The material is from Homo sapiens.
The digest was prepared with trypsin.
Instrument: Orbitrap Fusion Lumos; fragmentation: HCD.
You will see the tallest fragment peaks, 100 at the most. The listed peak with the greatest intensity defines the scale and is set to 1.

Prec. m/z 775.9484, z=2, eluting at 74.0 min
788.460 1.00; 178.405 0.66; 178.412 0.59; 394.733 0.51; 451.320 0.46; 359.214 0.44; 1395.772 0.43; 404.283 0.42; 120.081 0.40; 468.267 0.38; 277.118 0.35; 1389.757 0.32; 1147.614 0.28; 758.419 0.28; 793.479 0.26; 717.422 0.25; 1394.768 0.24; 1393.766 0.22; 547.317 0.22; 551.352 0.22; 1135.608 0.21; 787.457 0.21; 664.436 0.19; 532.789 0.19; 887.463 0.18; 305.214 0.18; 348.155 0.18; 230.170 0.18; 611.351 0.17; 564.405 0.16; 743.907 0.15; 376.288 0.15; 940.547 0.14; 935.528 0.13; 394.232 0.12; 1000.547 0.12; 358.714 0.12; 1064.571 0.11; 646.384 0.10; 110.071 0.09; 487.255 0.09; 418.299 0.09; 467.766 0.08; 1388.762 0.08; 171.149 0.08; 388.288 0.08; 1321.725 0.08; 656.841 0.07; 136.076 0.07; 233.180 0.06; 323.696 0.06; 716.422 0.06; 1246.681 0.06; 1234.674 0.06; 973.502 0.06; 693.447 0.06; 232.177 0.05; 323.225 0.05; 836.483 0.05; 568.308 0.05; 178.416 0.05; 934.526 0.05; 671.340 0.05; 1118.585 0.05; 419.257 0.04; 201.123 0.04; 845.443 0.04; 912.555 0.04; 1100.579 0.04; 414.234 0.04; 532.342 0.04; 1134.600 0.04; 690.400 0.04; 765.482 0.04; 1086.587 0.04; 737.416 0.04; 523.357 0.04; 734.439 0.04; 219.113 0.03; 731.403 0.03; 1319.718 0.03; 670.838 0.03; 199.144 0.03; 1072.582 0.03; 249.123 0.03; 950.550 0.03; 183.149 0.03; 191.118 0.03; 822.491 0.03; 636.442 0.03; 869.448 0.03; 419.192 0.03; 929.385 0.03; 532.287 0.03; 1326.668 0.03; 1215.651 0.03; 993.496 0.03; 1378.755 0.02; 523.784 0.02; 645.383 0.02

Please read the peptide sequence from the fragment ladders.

Taking the precursor at m/z 775.9484 with its charge of 2+, we get a neutral mass of 1549.882 Da.

y ladder from the C-terminus, baseline water + proton = 19.018:
y1 451.320: +432.302 = K(+304.21)
y2 611.351: +160.031 = C(+57.02)
y3 758.419: +147.068 = F
y4 887.463: +129.044 = E
y5 1000.547: +113.084 = L/I
y6 1147.614: +147.067 = F
From the final y ion to the whole peptide (MH+): 403.28 = V with the terminal +304.21

Series: b; read from: N-terminus; start: a proton (1.007):
b1 404.283: +403.276 = V with the terminal +304.21
b2 551.352: +147.069 = F
b3 664.436: +113.084 = L/I
b4 793.479: +129.043 = E
b5 940.547: +147.068 = F
b6 1100.579: +160.032 = C(+57.02)
Whole peptide (MH+, less water) minus the last b ion: 432.30 = K(+304.21)

Match = [TMTpro]-VFLEFC[Carbamidomethyl]K[TMTpro], mass (calc.) = 1549.882 Da. Note that the steps do not separate L from I.

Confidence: 0.99
Fragment annotation: {"y1": 451.320, "y2": 611.351, "y3": 758.419, "y4": 887.463, "y5": 1000.547, "y6": 1147.614, "b1": 404.283, "b2": 551.352, "b3": 664.436, "b4": 793.479, "b5": 940.547, "b6": 1100.579, "y4-H2O": 869.448, "a1": 376.288, "a2": 523.357, "a3": 636.442, "a4": 765.482, "a5": 912.555, "a6": 1072.582, "imm. F": 120.081, "tag ion": 305.214}